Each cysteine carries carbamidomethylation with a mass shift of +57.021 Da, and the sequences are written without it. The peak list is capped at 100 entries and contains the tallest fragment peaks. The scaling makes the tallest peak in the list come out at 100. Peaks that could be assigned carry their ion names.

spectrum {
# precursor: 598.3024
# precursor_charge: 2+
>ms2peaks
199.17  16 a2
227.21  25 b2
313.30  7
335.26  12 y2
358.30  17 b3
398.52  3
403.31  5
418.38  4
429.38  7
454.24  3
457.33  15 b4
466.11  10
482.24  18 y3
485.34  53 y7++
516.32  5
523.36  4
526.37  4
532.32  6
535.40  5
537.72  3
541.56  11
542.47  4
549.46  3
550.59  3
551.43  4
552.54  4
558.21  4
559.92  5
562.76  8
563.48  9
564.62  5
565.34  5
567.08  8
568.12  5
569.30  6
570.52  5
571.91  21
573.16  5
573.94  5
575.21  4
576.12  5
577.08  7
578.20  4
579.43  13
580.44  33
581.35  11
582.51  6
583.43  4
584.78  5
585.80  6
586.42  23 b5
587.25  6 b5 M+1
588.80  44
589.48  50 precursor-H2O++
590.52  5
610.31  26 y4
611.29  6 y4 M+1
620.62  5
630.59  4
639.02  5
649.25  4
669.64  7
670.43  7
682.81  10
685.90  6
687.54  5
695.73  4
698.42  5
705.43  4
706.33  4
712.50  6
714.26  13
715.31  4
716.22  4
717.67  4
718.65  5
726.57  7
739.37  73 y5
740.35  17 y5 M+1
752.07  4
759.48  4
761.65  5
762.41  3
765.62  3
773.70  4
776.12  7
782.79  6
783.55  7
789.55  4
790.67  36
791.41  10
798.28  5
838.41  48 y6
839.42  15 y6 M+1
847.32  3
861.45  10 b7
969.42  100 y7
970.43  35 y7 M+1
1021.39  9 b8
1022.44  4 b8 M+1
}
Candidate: IIMVEQFCR (99%)
Modifications: only the fixed ones
Elemental formula: C52H86N14O14S2
Monoisotopic mass: 1194.5889 Da
Mass error: +1.1 ppm
Share of listed intensity explained: 51%
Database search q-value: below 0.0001

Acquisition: Sample species: Magallana gigas. Recorded for this sample: material: gill mitochondria; extract: phosphoprotein-enriched mitochondrial proteins. The protein sample was treated with trypsin for digestion. Expect fragment mass errors of up to 0.5 m/z.